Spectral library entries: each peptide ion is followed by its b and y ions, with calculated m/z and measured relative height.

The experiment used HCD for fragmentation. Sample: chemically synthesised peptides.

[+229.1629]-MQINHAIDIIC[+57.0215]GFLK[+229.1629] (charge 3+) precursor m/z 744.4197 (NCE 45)
(361.211,16.0)(b1+) (376.276,35.0)(y1+) (427.231,50.0)(b5++) (462.750,18.0)(b6++) (489.269,46.0)(b2+) (489.360,15.0)(y2+)
(519.292,2.0)(b7++) (576.805,14.0)(b8++) (602.353,32.0)(b3+) (636.428,3.0)(y3+) (693.450,10.0)(y4+) (716.396,100.0)(b4+)
(853.455,15.0)(b5+) (924.492,2.0)(b6+) (966.564,3.0)(y6+)

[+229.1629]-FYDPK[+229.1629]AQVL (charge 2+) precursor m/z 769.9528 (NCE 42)
(132.102,2.0)(y1+) (231.170,13.0)(y2+) (377.239,49.0)(b1+) (540.302,17.0)(b2+) (555.323,9.0)(b5++) (590.842,8.0)(b6++)
(654.871,12.0)(b7++) (655.329,100.0)(b3+) (704.405,1.0)(b8++) (752.382,1.0)(b4+) (787.524,4.0)(y5+) (884.577,31.0)(y6+)
(999.604,2.0)(y7+) (1162.667,1.0)(y8+)

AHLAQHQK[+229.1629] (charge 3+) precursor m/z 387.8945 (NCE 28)
(209.103,70.0)(b2+) (252.671,4.0)(y2++) (321.200,39.0)(y3++) (322.187,13.0)(b3+) (376.276,42.0)(y1+) (393.704,4.0)(b7++)
(420.748,25.0)(y5++) (477.290,100.0)(y6++) (504.334,38.0)(y2+) (521.283,8.0)(b5+) (545.820,5.0)(y7++) (641.393,13.0)(y3+)
(658.342,5.0)(b6+)

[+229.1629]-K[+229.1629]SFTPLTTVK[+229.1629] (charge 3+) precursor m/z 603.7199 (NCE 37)
(294.218,6.0)(b1++) (337.734,11.0)(b2++) (376.276,100.0)(y1+) (411.268,39.0)(b3++) (444.292,5.0)(y6++) (461.792,77.0)(b4++)
(475.344,27.0)(y2+) (510.318,6.0)(b5++) (566.860,37.0)(b6++) (576.392,40.0)(y3+) (587.428,6.0)(b1+) (617.384,18.0)(b7++)
(667.908,11.0)(b8++) (677.440,60.0)(y4+) (717.442,34.0)(b9++) (790.524,24.0)(y5+) (821.529,10.0)(b3+) (887.576,38.0)(y6+)
(922.576,17.0)(b4+) (988.624,6.0)(y7+)

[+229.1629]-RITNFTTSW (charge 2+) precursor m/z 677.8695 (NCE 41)
(205.097,100.0)(y1+) (292.129,62.2)(y2+) (357.727,48.8)(b4++) (386.271,32.9)(b1+) (431.261,36.6)(b5++) (481.785,43.9)(b6++)
(499.355,4.9)(b2+) (532.309,18.3)(b7++) (575.825,6.1)(b8++) (600.403,12.2)(b3+) (714.446,62.2)(b4+) (861.514,25.6)(b5+)
(962.562,14.6)(b6+) (1063.610,6.1)(b7+) (1150.642,4.9)(b8+)

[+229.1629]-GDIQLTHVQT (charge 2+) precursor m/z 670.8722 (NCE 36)
(248.124,5.0)(y2+) (287.192,1.0)(b1+) (402.219,19.0)(b2+) (497.780,71.0)(b7++) (515.303,17.0)(b3+) (547.314,25.0)(b8++)
(585.299,3.0)(y5+) (611.343,18.0)(b9++) (643.361,57.0)(b4+) (756.445,44.0)(b5+) (857.493,100.0)(b6+) (994.552,9.0)(b7+)
(1093.620,3.0)(b8+)

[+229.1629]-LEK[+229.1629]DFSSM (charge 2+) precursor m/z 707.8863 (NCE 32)
(150.058,1.0)(y1+) (237.090,2.0)(y2+) (343.254,8.0)(b1+) (472.297,18.0)(b2+) (472.794,100.0)(b4++) (546.329,20.0)(b5++)
(589.845,27.0)(b6++) (633.361,25.0)(b7++) (943.476,10.0)(y6+) (944.582,2.0)(b4+) (1072.518,12.0)(y7+) (1178.682,1.0)(b6+)

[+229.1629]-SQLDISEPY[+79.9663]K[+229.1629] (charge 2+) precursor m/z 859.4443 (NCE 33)
(317.202,18.0)(b1+) (376.276,22.0)(y1+) (445.261,30.0)(b2+) (558.345,20.0)(b3+) (619.305,4.0)(y2+) (673.372,97.0)(b4+)
(716.358,100.0)(y3+) (786.456,35.0)(b5+) (845.401,3.0)(y4+) (873.488,23.0)(b6+) (932.433,35.0)(y5+) (1002.531,48.0)(b7+)
(1045.517,30.0)(y6+) (1099.583,1.0)(b8+) (1160.544,13.0)(y7+) (1273.628,7.0)(y8+) (1342.613,3.0)(b9+)

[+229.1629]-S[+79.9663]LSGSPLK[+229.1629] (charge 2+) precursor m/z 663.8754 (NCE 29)
(376.276,49.0)(y1+) (397.169,55.0)(b1+) (489.360,5.0)(y2+) (510.253,6.0)(b2+) (586.413,100.0)(y3+) (597.285,9.0)(b3+)
(673.445,21.0)(y4+) (730.466,43.0)(y5+) (741.338,18.0)(b5+) (817.498,50.0)(y6+) (930.582,53.0)(y7+) (951.475,11.0)(b7+)

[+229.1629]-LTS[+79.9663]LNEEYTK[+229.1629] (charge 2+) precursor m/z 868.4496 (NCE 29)
(343.254,100.0)(b1+) (376.276,72.0)(y1+) (444.302,62.0)(b2+) (477.323,50.0)(y2+) (640.387,62.0)(y3+) (769.429,50.0)(y4+)
(838.427,11.0)(b5+) (898.472,29.0)(y5+) (967.470,13.0)(b6+) (1012.515,47.0)(y6+) (1096.512,9.0)(b7+) (1125.599,52.0)(y7+)
(1259.576,7.0)(b8+)

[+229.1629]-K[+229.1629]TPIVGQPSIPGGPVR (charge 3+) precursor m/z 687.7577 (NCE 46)
(175.119,49.0)(y1+) (274.187,2.0)(y2+) (291.672,7.0)(y6++) (294.218,27.0)(b1++) (344.742,67.0)(b2++) (393.268,8.0)(b3++)
(428.262,10.0)(y4+) (449.810,72.0)(b4++) (485.283,22.0)(y5+) (499.344,27.0)(b5++) (527.855,23.0)(b6++) (582.336,100.0)(y6+)
(587.428,44.0)(b1+) (591.884,17.0)(b7++) (683.927,3.0)(b9++) (688.476,22.0)(b2+) (695.420,9.0)(y7+) (782.452,14.0)(y8+)
(879.505,41.0)(y9+) (898.613,14.0)(b4+) (997.681,6.0)(b5+) (1054.703,6.0)(b6+) (1064.585,13.0)(y11+) (1163.653,6.0)(y12+)
(1182.761,2.0)(b7+) (1373.790,3.0)(y14+)

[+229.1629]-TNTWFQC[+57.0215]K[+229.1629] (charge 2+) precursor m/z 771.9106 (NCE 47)
(331.218,97.0)(b1+) (376.276,55.0)(y1+) (445.261,100.0)(b2+) (536.306,51.0)(y2+) (546.308,86.0)(b3+) (664.365,17.0)(y3+)
(732.388,24.0)(b4+) (811.433,17.0)(y4+) (879.456,8.0)(b5+) (997.513,3.0)(y5+) (1007.515,3.0)(b6+)

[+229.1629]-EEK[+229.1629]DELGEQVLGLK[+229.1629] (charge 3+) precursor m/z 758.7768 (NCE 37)
(359.213,8.0)(b1+) (376.276,56.0)(y1+) (423.260,1.0)(b3++) (480.774,31.0)(b4++) (488.255,5.0)(b2+) (489.360,13.0)(y2+)
(508.321,2.0)(y7++) (545.295,25.0)(b5++) (546.381,54.0)(y3+) (601.837,13.0)(b6++) (630.348,14.0)(b7++) (659.465,42.0)(y4+)
(694.869,39.0)(b8++) (758.898,100.0)(b9++) (808.433,25.0)(b10++) (864.975,9.0)(b11++) (886.592,8.0)(y6+) (893.485,7.0)(b12++)
(950.027,3.0)(b13++) (958.559,4.0)(y13++) (960.540,7.0)(b4+) (1072.656,8.0)(y8+) (1089.583,3.0)(b5+) (1185.740,3.0)(y9+)
(1259.688,2.0)(b7+) (1314.783,4.0)(y10+) (1388.731,5.0)(b8+) (1516.790,2.0)(b9+) (1615.858,2.0)(b10+)

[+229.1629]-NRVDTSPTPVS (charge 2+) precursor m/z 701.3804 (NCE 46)
(205.118,16.7)(y2+) (302.171,34.5)(y3+) (344.213,14.3)(b1+) (408.232,15.5)(b5++) (451.748,35.7)(b6++) (500.314,26.2)(b2+)
(550.799,8.3)(b8++) (599.383,10.7)(b3+) (714.410,100.0)(b4+) (815.457,19.1)(b5+) (902.489,34.5)(b6+) (1100.590,15.5)(b8+)